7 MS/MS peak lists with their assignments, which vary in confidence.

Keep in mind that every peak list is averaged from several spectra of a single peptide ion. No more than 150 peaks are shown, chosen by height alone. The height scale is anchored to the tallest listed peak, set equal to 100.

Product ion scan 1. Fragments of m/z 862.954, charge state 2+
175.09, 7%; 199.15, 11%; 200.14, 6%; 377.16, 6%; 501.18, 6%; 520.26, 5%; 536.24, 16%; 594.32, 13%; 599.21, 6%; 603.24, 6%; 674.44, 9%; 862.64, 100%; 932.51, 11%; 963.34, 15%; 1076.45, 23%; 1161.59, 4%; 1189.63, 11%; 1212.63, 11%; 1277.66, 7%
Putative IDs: {"TPIHSILVANN[+0.9840]GM[+15.9949]AAAK": "85%", "TPIHSILVAN[+0.9840]NGM[+15.9949]AAAK": "5%"}
Theoretical neutral mass: 1723.8927 Da
Explained intensity: 34%
Fragment annotation for the first candidate: 963.34 y10 | 1076.45 y11 +L | 1189.63 y12 +I | 199.15 b2 +TP | 536.24 b5 +IHS | 932.51 b9 | 1161.59 b11 +NN[+0.9840]

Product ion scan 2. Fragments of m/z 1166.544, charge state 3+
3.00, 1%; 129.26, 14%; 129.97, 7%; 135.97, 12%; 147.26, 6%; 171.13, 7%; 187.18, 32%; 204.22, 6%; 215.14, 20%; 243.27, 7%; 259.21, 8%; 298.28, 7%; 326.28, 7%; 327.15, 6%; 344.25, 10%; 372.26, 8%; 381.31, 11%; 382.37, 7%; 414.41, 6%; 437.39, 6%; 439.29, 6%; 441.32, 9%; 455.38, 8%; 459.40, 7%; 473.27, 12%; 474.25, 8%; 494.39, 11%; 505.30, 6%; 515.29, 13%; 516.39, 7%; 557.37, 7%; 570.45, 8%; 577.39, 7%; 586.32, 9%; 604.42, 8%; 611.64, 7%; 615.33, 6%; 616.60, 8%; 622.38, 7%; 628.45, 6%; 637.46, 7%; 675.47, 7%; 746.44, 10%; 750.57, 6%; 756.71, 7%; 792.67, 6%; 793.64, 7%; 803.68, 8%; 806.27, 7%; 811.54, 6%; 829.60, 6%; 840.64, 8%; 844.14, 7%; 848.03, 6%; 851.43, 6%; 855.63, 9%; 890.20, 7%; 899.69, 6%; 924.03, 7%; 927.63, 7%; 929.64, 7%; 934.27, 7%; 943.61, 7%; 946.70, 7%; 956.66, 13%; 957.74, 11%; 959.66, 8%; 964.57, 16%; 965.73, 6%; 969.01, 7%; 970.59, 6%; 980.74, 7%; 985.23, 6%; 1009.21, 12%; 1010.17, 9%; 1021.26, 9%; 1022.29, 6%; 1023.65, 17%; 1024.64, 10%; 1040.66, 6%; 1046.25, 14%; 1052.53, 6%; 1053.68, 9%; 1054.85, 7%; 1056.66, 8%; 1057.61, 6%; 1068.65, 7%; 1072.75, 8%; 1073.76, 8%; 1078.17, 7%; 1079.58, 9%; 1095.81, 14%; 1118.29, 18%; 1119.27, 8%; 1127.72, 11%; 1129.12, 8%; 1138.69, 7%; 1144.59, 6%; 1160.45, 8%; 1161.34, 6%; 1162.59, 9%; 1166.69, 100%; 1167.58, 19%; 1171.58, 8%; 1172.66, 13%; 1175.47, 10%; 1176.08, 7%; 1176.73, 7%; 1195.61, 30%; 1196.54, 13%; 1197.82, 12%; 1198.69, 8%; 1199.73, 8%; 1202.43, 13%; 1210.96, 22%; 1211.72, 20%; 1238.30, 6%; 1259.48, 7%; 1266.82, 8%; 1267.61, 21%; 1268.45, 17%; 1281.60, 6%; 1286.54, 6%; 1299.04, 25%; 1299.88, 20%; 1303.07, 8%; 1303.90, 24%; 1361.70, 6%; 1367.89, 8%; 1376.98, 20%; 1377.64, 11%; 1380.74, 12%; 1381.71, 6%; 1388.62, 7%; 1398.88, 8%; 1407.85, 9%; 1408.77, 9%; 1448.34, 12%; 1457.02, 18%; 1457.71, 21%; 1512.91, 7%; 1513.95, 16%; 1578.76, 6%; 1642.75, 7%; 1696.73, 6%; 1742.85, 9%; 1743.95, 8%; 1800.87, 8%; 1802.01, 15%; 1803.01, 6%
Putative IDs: {"TIEELC[+57.0215]FALADEHFREEPDGDGSSAVQLYAK": "99%"}
Theoretical neutral mass: 3496.6093 Da
Explained intensity: 30%
Fragment annotation: 147.26 y1 +K | 381.31 y3 +YA | 494.39 y4 +L | 622.38 y5 +Q | 792.67 y7 +AV | 1023.65 y10 +GSS | 1138.69 y11 +D | 1195.61 y12 +G | 1407.85 y14 +PD | 985.23 y18(2+) | 1053.68 y19(2+) +H | 1118.29 y20(2+) +E | 1175.47 y21(2+) +D | 1210.96 y22(2+) +A | 1267.61 y23(2+) +L | 1303.07 y24(2+) +A | 1376.98 y25(2+) +F | 1457.02 y26(2+) +C[+57.0215] | 1009.21 y27(3+) +L | 215.14 b2 +TI | 344.25 b3 +E | 473.27 b4 +E | 586.32 b5 +L | 746.44 b6 +C[+57.0215] | 964.57 b8 +FA | 1046.25 b17(2+) | 1238.30 b21(2+) | 1266.82 b22(2+) +G | 604.42 y5-18 | 326.28 b3-18 | 187.18 a2 | 135.97 imm(Y) | 965.73 b8 iso1 | 1024.64 y10 iso1 | 1196.54 y12 iso1 | 1408.77 y14 iso1

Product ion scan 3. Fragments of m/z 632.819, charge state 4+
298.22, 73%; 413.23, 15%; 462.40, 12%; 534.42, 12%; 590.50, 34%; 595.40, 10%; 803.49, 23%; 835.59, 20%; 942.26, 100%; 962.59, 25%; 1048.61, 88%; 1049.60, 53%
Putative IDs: {"SPLLPHPPPSQTQVSSANQHYN[+0.9840]K": "15%", "SPLLPHPPPSQTQVSSAN[+0.9840]QHYNK": "15%", "SPLLPHPPPSQ[+0.9840]TQVSSANQHYNK": "10%", "SPLLPHPPPSQTQVSSANQ[+0.9840]HYNK": "10%", "something unlisted": "50%"}
Fragment annotation for the first candidate: 962.59 y8 | 942.26 y17(2+) | 298.22 b3 +SPL | 590.50 y16-18(3+)

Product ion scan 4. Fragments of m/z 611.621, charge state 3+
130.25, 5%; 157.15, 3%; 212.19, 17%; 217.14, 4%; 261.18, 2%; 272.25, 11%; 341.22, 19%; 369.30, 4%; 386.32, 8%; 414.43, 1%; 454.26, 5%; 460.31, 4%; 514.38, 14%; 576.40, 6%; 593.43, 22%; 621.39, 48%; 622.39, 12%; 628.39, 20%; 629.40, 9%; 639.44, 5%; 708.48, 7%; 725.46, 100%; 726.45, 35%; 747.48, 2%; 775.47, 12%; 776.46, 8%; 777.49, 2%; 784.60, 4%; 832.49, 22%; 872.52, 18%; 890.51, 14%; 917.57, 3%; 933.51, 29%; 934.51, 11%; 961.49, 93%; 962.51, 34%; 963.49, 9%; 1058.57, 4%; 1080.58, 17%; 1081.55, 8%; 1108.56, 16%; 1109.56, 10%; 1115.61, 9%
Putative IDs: {"RGEMFPGGEFPNQNPR": "99%"}
Theoretical neutral mass: 1831.8424 Da
Explained intensity: 82%
Fragment annotation: 272.25 y2 +PR | 386.32 y3 +N | 514.38 y4 +Q | 628.39 y5 +N | 725.46 y6 +P | 872.52 y7 +F | 1058.57 y9 +GE | 1115.61 y10 +G | 621.39 b5 | 775.47 b7 +PG | 832.49 b8 +G | 961.49 b9 +E | 1108.56 b10 +F | 157.15 y1-18 | 369.30 y3-17 | 708.48 y6-17 | 593.43 a5 | 747.48 a7 | 933.51 a9 | 1080.58 a10 | 622.39 b5 iso1 | 629.40 y5 iso1 | 726.45 y6 iso1 | 962.51 b9 iso1 | 1109.56 b10 iso1

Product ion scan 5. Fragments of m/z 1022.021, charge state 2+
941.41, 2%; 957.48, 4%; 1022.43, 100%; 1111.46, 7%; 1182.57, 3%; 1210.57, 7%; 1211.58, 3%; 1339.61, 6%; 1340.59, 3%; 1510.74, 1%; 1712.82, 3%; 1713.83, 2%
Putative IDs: {"SSERPELGIAAVEGNSDAIK": "90%"}
Theoretical neutral mass: 2042.0280 Da
Explained intensity: 22%
Fragment annotation: 1111.46 b11 | 1210.57 b12 +V | 1339.61 b13 +E | 1510.74 b15 +GN | 1712.82 b17 +SD | 941.41 a9 | 1211.58 b12 iso1 | 1713.83 b17 iso1

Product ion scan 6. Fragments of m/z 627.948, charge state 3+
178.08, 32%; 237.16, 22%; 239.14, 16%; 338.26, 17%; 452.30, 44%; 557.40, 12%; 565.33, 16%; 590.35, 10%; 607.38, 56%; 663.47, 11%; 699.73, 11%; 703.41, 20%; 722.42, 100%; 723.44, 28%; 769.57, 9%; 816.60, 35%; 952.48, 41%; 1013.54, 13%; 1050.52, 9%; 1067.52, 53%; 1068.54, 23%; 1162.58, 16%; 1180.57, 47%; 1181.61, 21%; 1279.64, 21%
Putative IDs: {"SYNTHVIDTEDNC[+57.0215]SVK": "90%"}
Theoretical neutral mass: 1880.8211 Da
Explained intensity: 69%
Fragment annotation: 607.38 y5 | 722.42 y6 +D | 952.48 y8 +TE | 1067.52 y9 +D | 1180.57 y10 +I | 1279.64 y11 +V | 816.60 y14(2+) +NTH | 590.35 y5-17 | 1050.52 y9-17 | 1162.58 y10-18 | 1013.54 b9-18 | 723.44 y6 iso1 | 1068.54 y9 iso1 | 1181.61 y10 iso1

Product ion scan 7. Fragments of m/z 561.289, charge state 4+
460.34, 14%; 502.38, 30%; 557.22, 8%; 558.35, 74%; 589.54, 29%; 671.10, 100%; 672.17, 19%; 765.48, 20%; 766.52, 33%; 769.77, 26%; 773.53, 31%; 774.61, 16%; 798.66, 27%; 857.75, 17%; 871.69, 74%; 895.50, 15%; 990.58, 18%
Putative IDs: {"RGSASVM[+15.9949]LATHNVESGQLAAAR": "90%"}
Theoretical neutral mass: 2241.1284 Da
Explained intensity: 68%
Fragment annotation: 773.53 y8 | 769.77 y15(2+) | 990.58 b10 | 671.10 b13(2+) +HNV | 871.69 b17(2+) | 798.66 b16-18(2+) | 558.35 b6 or y11(2+) | 557.22 prec-18(4+) | 774.61 y8 iso1

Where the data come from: Taxon: Zea mays. The experiment used HCD for fragmentation. The fragment scans are low resolution (about ±0.5 m/z).